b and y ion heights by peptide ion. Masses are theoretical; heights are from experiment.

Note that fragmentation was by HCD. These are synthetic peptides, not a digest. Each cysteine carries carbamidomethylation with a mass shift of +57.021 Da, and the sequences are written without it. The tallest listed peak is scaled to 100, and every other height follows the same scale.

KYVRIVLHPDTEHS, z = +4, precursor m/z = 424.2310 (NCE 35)
106.050 18 y1
243.109 42 y2
343.143 100 y6²⁺
372.151 6 y3
380.247 9 b6²⁺
411.672 4 y7²⁺
436.789 4 b7²⁺
468.253 5 y12³⁺
473.199 22 y4
505.319 15 b8²⁺
522.607 26 y13³⁺
588.226 50 y5
611.359 4 b10²⁺
685.279 41 y6
759.488 13 b6
872.572 16 b7

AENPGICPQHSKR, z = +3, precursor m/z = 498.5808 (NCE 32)
175.119 8 y1
201.087 33 b2
303.214 2 y2
315.130 7 b3
376.712 10 y6²⁺
390.246 6 y3
412.183 1 b4
456.727 20 y7²⁺
513.269 7 y8²⁺
527.305 7 y4
541.780 26 y9²⁺
552.748 1 b10²⁺
582.288 3 b6
590.306 100 y10²⁺
647.328 16 y11²⁺
655.363 2 y5
711.849 1 y12²⁺
752.416 38 y6
912.447 20 y7
1025.531 4 y8
1082.552 6 y9

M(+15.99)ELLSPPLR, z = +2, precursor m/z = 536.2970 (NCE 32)
175.119 7 y1
241.658 3 y4²⁺
277.085 53 b2
385.256 5 y3
390.169 72 b3
482.309 70 y4
503.253 4 b4
569.341 99 y5
590.285 2 b5
682.425 100 y6
795.509 61 y7
924.551 12 y8

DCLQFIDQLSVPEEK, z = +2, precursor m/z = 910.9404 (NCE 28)
147.113 1 y1
276.065 21 b2
276.155 8 y2
389.149 9 b3
405.198 2 y3
502.251 100 y4
517.208 10 b4
601.319 7 y5
664.276 15 b5
688.351 12 y6
777.360 7 b6
801.435 5 y7
892.387 2 b7
929.494 4 y8
1020.445 4 b8
1044.521 19 y9
1133.530 8 b9
1157.605 15 y10
1304.673 19 y11
1319.630 1 b11
1432.732 5 y12
1545.816 2 y13

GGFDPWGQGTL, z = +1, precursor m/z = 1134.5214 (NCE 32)
132.102 2 y1
233.150 6 y2
262.119 11 b3
290.171 8 y3
377.146 36 b4
418.230 9 y4
474.198 40 b5
475.251 14 y5
660.278 55 b6
661.330 14 y6
717.299 45 b7
758.383 100 y7
845.358 41 b8
873.410 5 y8
902.379 12 b9
1003.427 9 b10

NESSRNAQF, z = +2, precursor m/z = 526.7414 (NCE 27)
166.086 35 y1
244.093 54 b2
294.145 14 y2
331.125 7 b3
380.173 17 b7²⁺
444.202 10 b8²⁺
722.358 18 y6
759.338 29 b7
809.390 100 y7
887.397 27 b8

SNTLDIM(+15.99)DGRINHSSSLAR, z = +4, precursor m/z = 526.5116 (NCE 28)
175.119 6 y1
202.082 39 b2
303.130 13 b3
379.201 8 y7²⁺
399.886 12 y11³⁺
436.223 2 y8²⁺
446.272 7 y4
487.241 16 y13³⁺
524.935 29 y14³⁺
533.304 21 y5
563.278 100 y15³⁺
599.326 14 y11²⁺
600.972 56 y16³⁺
620.336 20 y6
634.655 55 y17³⁺
656.839 18 y12²⁺
672.669 2 y18³⁺
730.357 34 y13²⁺
757.395 4 y7
786.899 13 y14²⁺
844.413 43 y15²⁺
900.955 2 y16²⁺

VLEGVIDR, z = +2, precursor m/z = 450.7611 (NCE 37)
175.119 67 y1
213.160 28 b2
290.146 16 y2
342.202 2 b3
399.224 4 b4
403.230 20 y3
502.298 7 y4
559.320 82 y5
688.362 100 y6
801.446 23 y7

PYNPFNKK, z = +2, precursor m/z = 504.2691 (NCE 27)
147.113 13 y1
261.123 59 b2
275.208 6 y2
317.190 1 y5²⁺
374.211 5 y6²⁺
375.166 55 b3
389.251 7 y3
455.743 11 y7²⁺
536.319 4 y4
619.287 3 b5
633.372 88 y5
733.330 5 b6
747.415 100 y6
861.425 8 b7
910.478 46 y7